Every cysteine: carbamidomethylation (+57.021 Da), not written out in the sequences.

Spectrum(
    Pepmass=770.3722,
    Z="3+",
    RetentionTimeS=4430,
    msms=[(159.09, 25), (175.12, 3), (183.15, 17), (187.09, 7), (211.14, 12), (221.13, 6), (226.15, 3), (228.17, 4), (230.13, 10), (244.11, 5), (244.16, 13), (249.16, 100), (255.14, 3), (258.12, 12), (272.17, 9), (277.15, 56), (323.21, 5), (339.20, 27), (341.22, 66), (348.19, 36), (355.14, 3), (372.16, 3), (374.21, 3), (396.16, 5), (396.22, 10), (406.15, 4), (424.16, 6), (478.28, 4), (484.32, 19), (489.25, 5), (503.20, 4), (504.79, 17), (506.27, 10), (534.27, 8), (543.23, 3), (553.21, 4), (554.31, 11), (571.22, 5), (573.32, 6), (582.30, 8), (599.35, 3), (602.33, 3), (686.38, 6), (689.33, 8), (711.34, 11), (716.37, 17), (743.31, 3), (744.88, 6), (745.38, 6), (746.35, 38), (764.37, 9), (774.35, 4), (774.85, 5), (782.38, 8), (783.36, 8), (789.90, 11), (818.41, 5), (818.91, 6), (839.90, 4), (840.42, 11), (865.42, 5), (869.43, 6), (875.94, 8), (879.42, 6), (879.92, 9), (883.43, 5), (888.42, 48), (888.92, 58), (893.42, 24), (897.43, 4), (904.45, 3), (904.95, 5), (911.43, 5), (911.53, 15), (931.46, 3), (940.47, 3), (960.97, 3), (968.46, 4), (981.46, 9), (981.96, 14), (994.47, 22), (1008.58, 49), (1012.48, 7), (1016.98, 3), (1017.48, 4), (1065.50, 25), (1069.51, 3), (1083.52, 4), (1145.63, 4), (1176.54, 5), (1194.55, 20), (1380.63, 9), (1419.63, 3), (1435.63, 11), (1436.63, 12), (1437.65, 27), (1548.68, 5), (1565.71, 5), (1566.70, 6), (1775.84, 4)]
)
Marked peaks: 159.09 -> imm W, 183.15 -> internal PL-CO, 211.14 -> internal PL, 226.15 -> y2-H2O+, 230.13 -> internal AW-CO, 244.11 -> internal GW, 244.16 -> y2+, 249.16 -> a2+, 258.12 -> internal AW, 277.15 -> b2+, 323.21 -> y3-H2O+, 339.20 -> internal PLQ, 341.22 -> y3+, 348.19 -> b3+, 355.14 -> internal GWQ(-nh3), 372.16 -> internal QGW, 396.22 -> internal PLQG, 478.28 -> y4+, 506.27 -> a4+, 534.27 -> b4+, 582.30 -> internal PLQGW, 689.33 -> y7-H2O+, 746.35 -> y8-H2O+, 764.37 -> y8+, 774.35 -> y15-H2O++, 774.85 -> y15-NH3++, 783.36 -> y15++, 839.90 -> y16++, 879.42 -> y17-H2O++, 879.92 -> y17-NH3++, 888.42 -> y17++, 888.92 -> y17++ isotope, 893.42 -> y9-H2O+, 911.43 -> y9+, 981.46 -> y18++, 981.96 -> y18++ isotope, 994.47 -> y10-H2O+, 1012.48 -> y10+, 1016.98 -> y19++, 1017.48 -> y19++ isotope, 1065.50 -> y11-H2O+, 1083.52 -> y11+, 1176.54 -> y12-H2O+, 1194.55 -> y12+, 1380.63 -> y13+, 1419.63 -> y14-H2O+, 1437.65 -> y14+, 1548.68 -> y15-NH3+, 1565.71 -> y15+, 1566.70 -> y15+ isotope, 1775.84 -> y17+
ID: YIAWPLQGWQ(-nh3)ATFGGGDHPPK
Probability correct: 75%
Next best: none close
Measured neutral mass: 2308.095 Da

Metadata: The biological material was derived from Mus musculus. The sample: material: neutrophils; treatment: fMLP; bait GST-Rac1-G15A; extract: GST-Rac1-G15A pull-down, high-pH reversed-phase fractions. The digesting enzyme was trypsin. Instrument used: Orbitrap Fusion Lumos. Fragmentation used: HCD.